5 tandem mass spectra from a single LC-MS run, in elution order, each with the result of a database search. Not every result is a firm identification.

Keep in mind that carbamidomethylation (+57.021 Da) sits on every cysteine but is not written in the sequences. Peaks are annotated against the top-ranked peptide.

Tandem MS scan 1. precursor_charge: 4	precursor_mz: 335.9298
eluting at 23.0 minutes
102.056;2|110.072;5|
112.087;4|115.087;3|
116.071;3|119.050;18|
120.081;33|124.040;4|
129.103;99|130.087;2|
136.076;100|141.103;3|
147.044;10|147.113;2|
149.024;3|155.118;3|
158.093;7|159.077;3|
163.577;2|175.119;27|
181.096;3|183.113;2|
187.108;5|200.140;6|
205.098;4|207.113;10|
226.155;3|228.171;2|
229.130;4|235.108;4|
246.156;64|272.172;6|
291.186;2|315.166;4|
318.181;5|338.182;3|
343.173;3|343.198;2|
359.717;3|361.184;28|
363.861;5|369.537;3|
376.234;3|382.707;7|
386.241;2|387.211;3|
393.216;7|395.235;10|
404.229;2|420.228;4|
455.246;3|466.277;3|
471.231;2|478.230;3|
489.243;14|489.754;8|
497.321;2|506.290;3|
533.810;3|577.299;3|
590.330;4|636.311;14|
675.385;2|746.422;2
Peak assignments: 175.119 y1 | 246.156 y2 | 361.184 y3 | 181.096 y3(2+) | 489.243 y5 | 636.311 y6 | 382.707 y7(2+) | 489.754 y9(2+) | 369.537 y10(3+) | 393.216 y11(3+) | 235.108 b2 | 478.230 b4 | 577.299 b5 | 455.246 b8(2+) | 158.093 y1-17 | 229.130 y2-17 | 343.173 y3-18 | 471.231 y5-18 | 207.113 a2 | 200.140 internal AK | 205.098 internal FG | 228.171 internal VK | 315.166 internal AKD | 343.198 internal KDV | 404.229 internal KFGA | 112.087 immonium R-17 | 120.081 immonium F | 136.076 immonium Y
Leading candidate: YAKDVKFGADAR (0.99)
Elemental formula: C60H93N17O18
Protein match: 60 kDa heat shock protein, mitochondrial (HSPD1, P10809)

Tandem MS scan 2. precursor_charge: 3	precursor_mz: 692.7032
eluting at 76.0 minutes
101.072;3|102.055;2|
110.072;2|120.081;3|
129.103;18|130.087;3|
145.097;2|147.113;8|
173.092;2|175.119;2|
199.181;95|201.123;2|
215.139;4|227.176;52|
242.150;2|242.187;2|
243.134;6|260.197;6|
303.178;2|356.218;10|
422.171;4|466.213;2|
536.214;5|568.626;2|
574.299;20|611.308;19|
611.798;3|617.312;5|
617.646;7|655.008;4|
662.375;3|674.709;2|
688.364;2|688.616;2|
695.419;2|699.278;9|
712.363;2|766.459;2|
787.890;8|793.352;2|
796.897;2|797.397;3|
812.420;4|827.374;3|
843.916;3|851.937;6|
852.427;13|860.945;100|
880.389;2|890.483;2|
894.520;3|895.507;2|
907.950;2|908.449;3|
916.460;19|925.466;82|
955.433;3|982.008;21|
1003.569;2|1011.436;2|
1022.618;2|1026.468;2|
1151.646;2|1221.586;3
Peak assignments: 147.113 y1 | 422.171 y3 | 536.214 y4 | 699.278 y5 | 827.374 y6 | 955.433 y7 | 1026.468 y8 | 712.363 y11(2+) | 812.420 y13(2+) | 860.945 y14(2+) | 574.299 y14(3+) | 925.466 y15(2+) | 617.312 y15(3+) | 982.008 y16(2+) | 655.008 y16(3+) | 227.176 b2 | 356.218 b3 | 129.103 y1-18 | 130.087 y1-17 | 851.937 y14-18(2+) | 852.427 y14-17(2+) | 916.460 y15-18(2+) | 199.181 a2 | 201.123 internal SL | 215.139 internal IE-28 | 242.150 internal QL | 243.134 internal IE | 695.419 internal PSLRQL | 101.072 immonium Q | 102.055 immonium E | 617.646 y15(3+) iso1
Leading candidate: IIEPSLRQLAQKYNCDK (0.99)
Elemental formula: C90H150N26O28S
Protein match: Ubiquitin-ribosomal protein eL40 fusion protein (UBA52, P62987)

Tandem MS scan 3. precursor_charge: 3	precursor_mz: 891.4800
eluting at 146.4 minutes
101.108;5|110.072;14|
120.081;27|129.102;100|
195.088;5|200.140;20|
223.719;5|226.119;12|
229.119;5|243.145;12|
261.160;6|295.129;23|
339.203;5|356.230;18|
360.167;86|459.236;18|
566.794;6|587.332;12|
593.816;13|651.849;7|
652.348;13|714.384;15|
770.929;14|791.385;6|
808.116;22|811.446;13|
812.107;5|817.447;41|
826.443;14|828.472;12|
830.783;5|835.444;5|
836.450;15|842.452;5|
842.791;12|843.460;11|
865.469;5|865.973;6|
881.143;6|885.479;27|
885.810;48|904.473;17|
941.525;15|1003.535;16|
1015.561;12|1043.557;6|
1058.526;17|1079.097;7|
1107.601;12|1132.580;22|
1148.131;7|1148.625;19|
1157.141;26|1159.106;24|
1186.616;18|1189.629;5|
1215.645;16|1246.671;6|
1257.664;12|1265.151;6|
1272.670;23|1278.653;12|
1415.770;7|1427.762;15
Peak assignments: 360.167 y3 | 459.236 y4 | 587.332 y5 | 828.472 y7 | 1058.526 y9 | 1186.616 y10 | 593.816 y10(2+) | 1257.664 y11 | 1427.762 y13 | 714.384 y13(2+) | 770.929 y14(2+) | 835.444 y15(2+) | 941.525 y17(2+) | 1079.097 y19(2+) | 1159.106 y20(2+) | 1215.645 y21(2+) | 1272.670 y22(2+) | 243.145 b2 | 356.230 b3 | 791.385 b6 | 904.473 b7 | 1003.535 b8 | 1132.580 b9 | 566.794 b9(2+) | 651.849 b11(2+) | 1415.770 b12 | 865.469 b15(2+) | 1043.557 b18(2+) | 1107.601 b19(2+) | 1157.141 b20(2+) | 811.446 y7-17 | 826.443 y15-18(2+) | 226.119 b2-17 | 339.203 b3-17 | 1148.131 b20-18(2+) | 1148.625 b20-17(2+) | 101.108 a1 | 885.479 p-18(3+) | 885.810 p-17(3+) | 195.088 internal HG | 200.140 internal AK | 229.119 internal VE | 261.160 internal FL | 110.072 immonium H | 120.081 immonium F | 865.973 b15(2+) iso1
Leading candidate: KNICQFLVEIGLAKDDQLKVHGF (0.99)
Elemental formula: C121H194N32O34S
Protein match: Eukaryotic translation initiation factor 1 (EIF1, P41567)

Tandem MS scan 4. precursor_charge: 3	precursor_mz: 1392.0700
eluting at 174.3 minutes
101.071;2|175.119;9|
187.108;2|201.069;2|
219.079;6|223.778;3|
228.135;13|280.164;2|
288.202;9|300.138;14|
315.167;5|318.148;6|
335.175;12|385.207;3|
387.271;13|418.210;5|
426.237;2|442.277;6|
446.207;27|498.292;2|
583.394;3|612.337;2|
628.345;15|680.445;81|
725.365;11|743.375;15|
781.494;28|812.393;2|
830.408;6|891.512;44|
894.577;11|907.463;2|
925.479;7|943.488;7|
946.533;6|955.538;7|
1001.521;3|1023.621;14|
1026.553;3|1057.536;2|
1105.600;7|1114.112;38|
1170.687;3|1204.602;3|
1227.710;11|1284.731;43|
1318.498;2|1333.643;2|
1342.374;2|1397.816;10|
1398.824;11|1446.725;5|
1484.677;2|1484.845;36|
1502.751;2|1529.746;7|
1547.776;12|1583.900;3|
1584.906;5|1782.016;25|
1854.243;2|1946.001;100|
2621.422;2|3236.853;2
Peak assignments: 175.119 y1 | 288.202 y2 | 387.271 y3 | 583.394 y5 | 680.445 y6 | 781.494 y7 | 894.577 y8 | 1023.621 y9 | 1170.687 y10 | 1227.710 y11 | 1284.731 y12 | 1397.816 y13 | 1484.845 y14 | 1782.016 y17 | 891.512 y17(2+) | 955.538 y18(2+) | 1114.112 y21(2+) | 946.533 y18-18(2+) | 1105.600 y21-17(2+) | 187.108 internal SV | 201.069 internal MS-18 | 219.079 internal MS | 228.135 internal VQ | 300.138 internal MSV-18 | 315.167 internal SVQ | 318.148 internal MSV | 385.207 internal PTVS | 426.237 internal VQPT | 446.207 internal MSVQ | 498.292 internal PTVSL | 101.071 immonium Q | 1398.824 y13 iso1
Leading candidate: EAMN[+0.9840]YEGSPIKVTLATLKMSVQPTVSLGGFEITPPVVLR (0.60); or EAMNYEGSPIKVTLATLKMSVQPTVSLGGFEITPPVVLR at M+1 (0.25)
Protein match: Nucleophosmin (NPM1, P06748)

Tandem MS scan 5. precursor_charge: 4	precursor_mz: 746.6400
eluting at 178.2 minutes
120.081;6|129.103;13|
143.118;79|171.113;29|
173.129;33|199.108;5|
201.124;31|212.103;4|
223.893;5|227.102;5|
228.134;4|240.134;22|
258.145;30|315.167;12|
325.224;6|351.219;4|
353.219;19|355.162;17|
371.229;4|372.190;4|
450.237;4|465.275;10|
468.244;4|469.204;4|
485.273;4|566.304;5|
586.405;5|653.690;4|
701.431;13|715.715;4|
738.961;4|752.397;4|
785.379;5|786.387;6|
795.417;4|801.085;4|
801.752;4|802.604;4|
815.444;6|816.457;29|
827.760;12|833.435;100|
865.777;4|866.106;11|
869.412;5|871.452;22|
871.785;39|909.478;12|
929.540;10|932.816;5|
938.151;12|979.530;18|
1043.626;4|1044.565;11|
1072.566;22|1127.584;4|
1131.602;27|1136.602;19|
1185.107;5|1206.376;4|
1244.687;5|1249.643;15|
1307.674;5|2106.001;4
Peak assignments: 586.405 y5 | 701.431 y6 | 351.219 y6(2+) | 816.457 y7 | 929.540 y8 | 465.275 y8(2+) | 1044.565 y9 | 1131.602 y10 | 566.304 y10(2+) | 1244.687 y11 | 815.444 y14(2+) | 979.530 y17(2+) | 1072.566 y18(2+) | 1136.602 y19(2+) | 801.085 y20(3+) | 1249.643 y21(2+) | 833.435 y21(3+) | 871.452 y22(3+) | 938.151 y24(3+) | 171.113 b2 | 258.145 b3 | 371.229 b4 | 485.273 b5 | 240.134 b3-18 | 353.219 b4-18 | 468.244 b5-17 | 143.118 a2 | 173.129 internal IS-28 | 199.108 internal PE-28 | 201.124 internal IS | 212.103 internal NP | 227.102 internal PE | 228.134 internal LN | 315.167 internal SLN | 355.162 internal PEQ | 469.204 internal NPEQ | 871.785 y22(3+) iso1
Leading candidate: GISLNPEQWSQLKEQISDIDDAVRKL at M+1 (0.40); or GISLN[+0.9840]PEQWSQLKEQISDIDDAVRKL (0.35); or GISLNPEQ[+0.9840]WSQLKEQISDIDDAVRKL (0.10)
Protein match: Activated RNA polymerase II transcriptional coactivator p15 (SUB1, P53999)

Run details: Organism of origin: Homo sapiens. Conditions of this sample: strain: K562; material: cytoplasmic fraction; extract: total protein; method: nanoLC-MS/MS Q Exactive Plus, data-dependent; fraction: unfractionated. The experiment used HCD for fragmentation.